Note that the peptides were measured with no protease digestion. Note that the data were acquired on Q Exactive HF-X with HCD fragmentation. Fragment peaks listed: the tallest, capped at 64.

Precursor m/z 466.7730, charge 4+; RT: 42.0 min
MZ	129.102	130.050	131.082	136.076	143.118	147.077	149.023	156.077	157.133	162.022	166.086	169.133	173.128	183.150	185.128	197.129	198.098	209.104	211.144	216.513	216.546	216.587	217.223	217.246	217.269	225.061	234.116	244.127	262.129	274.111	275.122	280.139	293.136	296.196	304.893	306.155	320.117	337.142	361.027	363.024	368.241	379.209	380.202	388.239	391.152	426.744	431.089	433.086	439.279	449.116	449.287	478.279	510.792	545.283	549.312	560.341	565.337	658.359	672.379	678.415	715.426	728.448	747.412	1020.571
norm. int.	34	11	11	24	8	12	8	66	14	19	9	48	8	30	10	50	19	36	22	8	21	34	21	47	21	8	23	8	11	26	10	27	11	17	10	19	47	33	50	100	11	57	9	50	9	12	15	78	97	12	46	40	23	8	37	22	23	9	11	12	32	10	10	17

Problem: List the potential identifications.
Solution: HAAVVAPVVPAHPVLLHH, probability 99%

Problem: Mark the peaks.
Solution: y1 = 156.077; b4 = 379.209; b5 = 478.279; b6 = 549.312; b2 = 209.104; y6 = 715.426; b3 = 280.139; y3+++ = 136.076; y9++ = 510.792; internal PAH = 306.155; y9 = 1020.571; internal PVV = 296.196; y7++ = 426.744; y2 = 293.136; b3-H2O = 262.129; y2-H2O = 275.122

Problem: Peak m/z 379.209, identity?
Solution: m/z: 379.209 | Ion: b4 | Description: the first 4 residues (HAAV), charge 1+

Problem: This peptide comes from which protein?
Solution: Uncharacterized protein (HERILL_LOCUS7553, A0A7R8UQA6), residues 70 to 87.

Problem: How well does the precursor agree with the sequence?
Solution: Referenced to the computed m/z of 466.7731, the error is -0.1 ppm.

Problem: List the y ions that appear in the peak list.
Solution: y1, y2, y3, y6, y7 and y9.